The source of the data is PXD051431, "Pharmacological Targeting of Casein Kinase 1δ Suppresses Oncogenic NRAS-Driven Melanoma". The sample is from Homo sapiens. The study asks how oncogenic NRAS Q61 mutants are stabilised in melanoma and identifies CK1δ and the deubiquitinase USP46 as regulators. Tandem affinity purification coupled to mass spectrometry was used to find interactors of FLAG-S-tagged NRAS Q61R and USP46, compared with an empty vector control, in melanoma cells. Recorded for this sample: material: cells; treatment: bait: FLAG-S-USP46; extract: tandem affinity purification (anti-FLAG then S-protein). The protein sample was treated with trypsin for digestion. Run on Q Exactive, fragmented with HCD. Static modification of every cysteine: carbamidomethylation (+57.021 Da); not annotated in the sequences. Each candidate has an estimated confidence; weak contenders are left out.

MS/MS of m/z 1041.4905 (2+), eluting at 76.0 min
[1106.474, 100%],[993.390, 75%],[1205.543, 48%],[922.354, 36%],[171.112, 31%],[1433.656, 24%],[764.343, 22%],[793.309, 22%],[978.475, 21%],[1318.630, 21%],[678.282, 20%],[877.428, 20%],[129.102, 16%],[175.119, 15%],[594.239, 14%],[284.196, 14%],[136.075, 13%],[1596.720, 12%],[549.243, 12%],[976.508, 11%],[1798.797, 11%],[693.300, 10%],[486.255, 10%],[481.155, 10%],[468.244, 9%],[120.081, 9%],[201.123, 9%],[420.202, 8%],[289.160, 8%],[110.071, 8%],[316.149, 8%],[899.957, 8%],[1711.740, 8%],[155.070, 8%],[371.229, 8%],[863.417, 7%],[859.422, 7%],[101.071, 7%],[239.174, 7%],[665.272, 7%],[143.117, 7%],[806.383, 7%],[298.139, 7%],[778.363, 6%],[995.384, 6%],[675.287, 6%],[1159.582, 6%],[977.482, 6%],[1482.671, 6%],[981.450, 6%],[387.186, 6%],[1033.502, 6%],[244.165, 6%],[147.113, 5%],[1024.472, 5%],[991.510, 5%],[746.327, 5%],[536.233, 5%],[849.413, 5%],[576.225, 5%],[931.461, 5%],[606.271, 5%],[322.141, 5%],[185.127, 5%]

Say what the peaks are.
ion	m/z
y1 +R	175.119
y2 +N	289.160
y3 +M	420.202
y4 +E	549.243
y5 +E	678.282
y6 +D	793.309
y7 +E	922.354
y8 +A	993.390
y9 +L	1106.474
y10 +V	1205.543
y11 +L	1318.630
y12 +D	1433.656
y13 +Y	1596.720
y14 +D	1711.740
b2 +VA	171.112
b3 +L	284.196
b4 +S	371.229
b5 +D	486.255
b7 +YD	764.343
b8 +L	877.428
b5-H2O	468.244
b7-H2O	746.327
b8-H2O	859.422
a2	143.117
AL internal	185.127
LS internal	201.123
LSD-H2O internal	298.139
LSD internal	316.149
ALSD internal	387.186
SDYD internal	481.155
Imm-Y	136.075

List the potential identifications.
VALSDYDLVLAEDEEMNR
Confidence in the match: confident

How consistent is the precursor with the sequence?
theoretical_mz=1041.4884; error=+2.0 ppm.